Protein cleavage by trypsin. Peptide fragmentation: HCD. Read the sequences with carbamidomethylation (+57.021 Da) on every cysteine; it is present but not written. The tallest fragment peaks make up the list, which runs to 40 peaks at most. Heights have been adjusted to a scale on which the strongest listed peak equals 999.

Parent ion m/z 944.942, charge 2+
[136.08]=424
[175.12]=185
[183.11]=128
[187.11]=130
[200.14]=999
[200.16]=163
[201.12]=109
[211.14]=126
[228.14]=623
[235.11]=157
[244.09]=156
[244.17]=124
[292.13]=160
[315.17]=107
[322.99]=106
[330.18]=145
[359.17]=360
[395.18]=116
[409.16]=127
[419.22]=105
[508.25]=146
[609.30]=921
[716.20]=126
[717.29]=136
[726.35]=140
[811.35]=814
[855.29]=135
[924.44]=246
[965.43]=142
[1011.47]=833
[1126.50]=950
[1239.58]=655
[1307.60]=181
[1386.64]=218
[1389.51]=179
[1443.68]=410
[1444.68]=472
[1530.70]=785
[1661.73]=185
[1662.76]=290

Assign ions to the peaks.
y1 +R 175.12
y4 +GFE 508.25
y5 +T 609.30
y7 +SD 811.35
y8 +I 924.44
y9 +S 1011.47
y10 +D 1126.50
y11 +L 1239.58
y12 +F 1386.64
y13 +G 1443.68
y14 +S 1530.70
y15 +M 1661.73
b2 +NL 228.14
b3 +M 359.17
b9 965.43
a2 200.14
internal SI-H2O 183.11
internal SI 201.12
internal SGF 292.13
y13 M+1 1444.68

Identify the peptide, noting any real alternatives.
* NLMSGFLDSISDTGFER - 99%

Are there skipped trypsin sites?
There are none.

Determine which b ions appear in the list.
b2, b3 and b9.

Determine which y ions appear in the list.
y1, y4, y5, y7, y8, y9, y10, y11, y12, y13, y14 and y15.